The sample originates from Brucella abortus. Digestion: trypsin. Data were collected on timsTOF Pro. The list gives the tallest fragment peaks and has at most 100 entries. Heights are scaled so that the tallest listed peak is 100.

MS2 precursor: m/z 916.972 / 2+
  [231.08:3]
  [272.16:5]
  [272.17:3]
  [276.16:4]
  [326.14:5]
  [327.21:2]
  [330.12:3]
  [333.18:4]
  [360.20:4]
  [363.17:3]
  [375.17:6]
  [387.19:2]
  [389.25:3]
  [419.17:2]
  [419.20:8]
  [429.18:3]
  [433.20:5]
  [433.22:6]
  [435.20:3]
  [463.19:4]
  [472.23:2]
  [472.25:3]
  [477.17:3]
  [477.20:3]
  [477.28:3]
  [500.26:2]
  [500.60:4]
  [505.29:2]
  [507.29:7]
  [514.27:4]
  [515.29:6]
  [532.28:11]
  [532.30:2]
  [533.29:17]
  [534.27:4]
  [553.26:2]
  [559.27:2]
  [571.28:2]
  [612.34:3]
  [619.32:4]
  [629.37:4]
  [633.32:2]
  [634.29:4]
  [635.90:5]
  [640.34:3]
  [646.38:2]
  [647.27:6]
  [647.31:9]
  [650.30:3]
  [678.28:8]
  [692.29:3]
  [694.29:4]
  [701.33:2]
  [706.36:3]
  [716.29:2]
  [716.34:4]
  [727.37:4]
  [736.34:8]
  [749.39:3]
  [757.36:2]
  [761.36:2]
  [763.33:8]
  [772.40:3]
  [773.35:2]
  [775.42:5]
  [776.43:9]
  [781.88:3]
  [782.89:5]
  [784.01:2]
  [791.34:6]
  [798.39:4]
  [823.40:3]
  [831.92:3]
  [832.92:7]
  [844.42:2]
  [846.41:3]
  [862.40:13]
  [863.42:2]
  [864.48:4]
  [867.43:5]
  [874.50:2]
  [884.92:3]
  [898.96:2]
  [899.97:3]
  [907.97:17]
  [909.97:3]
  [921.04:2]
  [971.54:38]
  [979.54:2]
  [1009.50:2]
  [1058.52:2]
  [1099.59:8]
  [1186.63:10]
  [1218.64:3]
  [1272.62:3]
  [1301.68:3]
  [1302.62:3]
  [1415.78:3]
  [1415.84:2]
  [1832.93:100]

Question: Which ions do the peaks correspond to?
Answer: [(272.16, "b3"), (276.16, "y2"), (419.20, "b4"), (477.28, "y9-H2O^2+"), (514.27, "b5-H2O"), (515.29, "y5-H2O"), (532.28, "b5"), (533.29, "y5"), (646.38, "y6"), (647.31, "b6"), (716.34, "b7-H2O"), (772.40, "y15-H2O^2+"), (773.35, "b8-H2O"), (775.42, "y7"), (798.39, "b9-CH4SO"), (823.40, "y16-NH3^2+"), (831.92, "y16^2+"), (862.40, "b9"), (867.43, "y17^2+"), (874.50, "y8"), (907.97, "p-H2O^2+"), (971.54, "y9"), (1058.52, "b11"), (1099.59, "y11"), (1186.63, "y12"), (1301.68, "y13"), (1832.93, "p")]

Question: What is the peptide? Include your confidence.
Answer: VATM(ox)LDSGAPVEIGSIEK
Match probability: 99%
Next best: none in contention

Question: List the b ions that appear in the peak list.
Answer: b3, b4, b5, b6, b9 and b11.

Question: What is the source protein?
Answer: Leucine--tRNA ligase (leuS, Q57B80), residues 611 to 628.